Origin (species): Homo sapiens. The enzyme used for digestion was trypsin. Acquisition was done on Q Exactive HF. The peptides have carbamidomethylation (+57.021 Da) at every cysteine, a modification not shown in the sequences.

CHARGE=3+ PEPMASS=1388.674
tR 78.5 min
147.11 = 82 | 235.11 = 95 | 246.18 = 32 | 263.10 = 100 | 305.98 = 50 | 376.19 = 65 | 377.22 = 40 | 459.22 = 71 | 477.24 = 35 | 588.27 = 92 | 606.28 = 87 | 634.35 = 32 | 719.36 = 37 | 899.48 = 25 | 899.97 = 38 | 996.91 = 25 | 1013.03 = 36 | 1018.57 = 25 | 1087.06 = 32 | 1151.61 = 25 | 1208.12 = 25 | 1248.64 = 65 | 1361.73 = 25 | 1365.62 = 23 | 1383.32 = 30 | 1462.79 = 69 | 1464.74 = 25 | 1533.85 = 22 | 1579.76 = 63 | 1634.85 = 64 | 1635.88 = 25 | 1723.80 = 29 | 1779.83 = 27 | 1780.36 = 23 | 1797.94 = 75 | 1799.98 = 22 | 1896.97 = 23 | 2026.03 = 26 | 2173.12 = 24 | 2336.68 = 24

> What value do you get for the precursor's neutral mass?
4163.000 Da, where the mass equals 3 times (m/z − 1.00728).

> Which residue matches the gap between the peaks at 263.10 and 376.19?
The peaks are 113.09 apart, matching leucine or isoleucine (L/I) with residue mass 113.08.

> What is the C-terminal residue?
K = lysine.

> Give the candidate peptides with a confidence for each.
1) DFITEICKDDQEQQLEFGAVYTATITEIRDTGVMVK | 0.99

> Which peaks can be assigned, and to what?
147.11 -> y1; 235.11 -> a2; 246.18 -> y2; 263.10 -> b2; 376.19 -> b3; 377.22 -> y3; 459.22 -> b4-H2O; 477.24 -> b4; 588.27 -> b5-H2O; 606.28 -> b5; 634.35 -> y6; 719.36 -> b6; 899.48 -> y16²⁺; 899.97 -> y16²⁺ M+1; 1013.03 -> y19²⁺; 1018.57 -> y9; 1248.64 -> y11; 1361.73 -> y12; 1365.62 -> b11; 1462.79 -> y13; 1533.85 -> y14; 1634.85 -> y15; 1797.94 -> y16

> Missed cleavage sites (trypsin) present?
Number missed: 2, directly after K8 and R29.

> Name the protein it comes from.
Polyribonucleotide nucleotidyltransferase 1, mitochondrial (PNPT1, Q8TCS8), residues 662 to 697.